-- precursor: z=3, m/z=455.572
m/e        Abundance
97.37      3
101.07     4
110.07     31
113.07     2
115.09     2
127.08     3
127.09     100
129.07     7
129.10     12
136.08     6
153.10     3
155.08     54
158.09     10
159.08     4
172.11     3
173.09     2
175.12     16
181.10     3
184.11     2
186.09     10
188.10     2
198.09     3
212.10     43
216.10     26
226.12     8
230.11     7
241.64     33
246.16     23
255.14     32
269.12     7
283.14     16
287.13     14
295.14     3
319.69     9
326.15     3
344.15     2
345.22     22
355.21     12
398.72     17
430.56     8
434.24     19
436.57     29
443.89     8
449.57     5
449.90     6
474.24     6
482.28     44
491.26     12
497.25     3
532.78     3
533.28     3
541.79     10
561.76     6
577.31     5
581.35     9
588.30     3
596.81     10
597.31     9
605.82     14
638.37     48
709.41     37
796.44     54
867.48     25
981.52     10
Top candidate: GPGATNASAGVHVAR
Match probability: 99%
Modifications: none; Elemental formula: C56H93N21O19; Calculated mass: 1363.6957 Da; Matched intensity: 92%; Species: Paracoccus denitrificans; Order taken from the database: none
Annotation:
101.07,internal GA-CO
110.07,Imm-H
127.09,a2
129.07,internal GA
155.08,b2
158.09,y1-NH3
159.08,internal AS
173.09,internal AT
175.12,y1
184.11,a3
186.09,internal NA
188.10,internal TN-CO
198.09,internal TN-H2O
212.10,b3
216.10,internal TN
226.12,internal PGA
230.11,internal GAT
241.64,y4++
246.16,y2
255.14,a4
269.12,internal ATN-H2O
283.14,b4
287.13,internal ATN
319.69,y6++
344.15,internal GATN
345.22,y3
355.21,y7++
398.72,y8++
434.24,y9++
436.57,y14+++
449.57,p-H2O+++
449.90,p-NH3+++
482.28,y4
491.26,y10++
532.78,y11-H2O++
533.28,y11-H2O++ 13C
541.79,y11++
577.31,y12++
581.35,y5
596.81,y13-H2O++
597.31,y13-NH3++
605.82,y13++
638.37,y6
709.41,y7
796.44,y8
867.48,y9
981.52,y10

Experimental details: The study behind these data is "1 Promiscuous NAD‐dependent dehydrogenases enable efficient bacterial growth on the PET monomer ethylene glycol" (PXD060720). Source species: Paracoccus denitrificans SD1. Conditions of this sample: material: cells. Proteolysis: trypsin. Fragmentation: HCD; instrument: Orbitrap Exploris 480.